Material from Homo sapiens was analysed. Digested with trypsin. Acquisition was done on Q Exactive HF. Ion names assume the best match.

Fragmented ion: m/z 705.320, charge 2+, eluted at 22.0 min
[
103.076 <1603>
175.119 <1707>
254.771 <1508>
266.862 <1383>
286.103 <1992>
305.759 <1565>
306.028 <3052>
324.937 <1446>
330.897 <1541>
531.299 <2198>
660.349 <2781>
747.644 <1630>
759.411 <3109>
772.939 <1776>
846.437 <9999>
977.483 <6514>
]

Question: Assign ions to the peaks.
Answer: 175.12 -> y1 +R, 531.30 -> y4 +NKN, 660.35 -> y5 +E, 759.41 -> y6 +V, 846.44 -> y7 +S, 977.48 -> y8 +M, 286.10 -> b3-H2O

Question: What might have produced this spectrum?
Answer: SSEEMSVENKNR
Conf.: 99%
Close rivals: none